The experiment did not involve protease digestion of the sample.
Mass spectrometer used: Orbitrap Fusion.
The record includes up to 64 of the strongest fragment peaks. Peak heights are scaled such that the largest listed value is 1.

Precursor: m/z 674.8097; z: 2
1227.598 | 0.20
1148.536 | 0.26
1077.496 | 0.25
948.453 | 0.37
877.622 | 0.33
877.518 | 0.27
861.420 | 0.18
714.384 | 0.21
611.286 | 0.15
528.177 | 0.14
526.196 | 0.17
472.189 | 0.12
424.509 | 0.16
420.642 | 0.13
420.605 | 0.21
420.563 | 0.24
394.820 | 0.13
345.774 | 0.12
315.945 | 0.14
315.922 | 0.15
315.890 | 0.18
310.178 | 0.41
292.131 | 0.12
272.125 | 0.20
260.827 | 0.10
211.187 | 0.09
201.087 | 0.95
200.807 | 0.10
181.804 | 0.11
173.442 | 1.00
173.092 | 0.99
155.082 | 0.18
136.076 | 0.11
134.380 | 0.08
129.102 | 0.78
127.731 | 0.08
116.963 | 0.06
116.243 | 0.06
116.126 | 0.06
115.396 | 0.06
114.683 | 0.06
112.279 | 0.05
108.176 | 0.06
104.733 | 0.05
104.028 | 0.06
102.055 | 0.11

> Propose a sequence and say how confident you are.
{"AEAESM(+15.99)YQIKY": "99%"}

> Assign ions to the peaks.
310.178 y2, 714.384 y5, 861.420 y6, 948.453 y7, 1077.496 y8, 1148.536 y9, 201.087 b2, 272.125 b3, 173.092 a2, 526.196 SM(+15.99)YQ internal, 102.055 E immonium, 136.076 Y immonium

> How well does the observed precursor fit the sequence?
The expected m/z is 674.8081, making the error +2.4 ppm.

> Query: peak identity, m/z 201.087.
The ion b2 gives the peak at m/z 201.087; it corresponds to the first 2 residues (AE), charge 1+.

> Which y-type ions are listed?
y2, y5, y6, y7, y8 and y9.

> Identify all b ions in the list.
b2 and b3.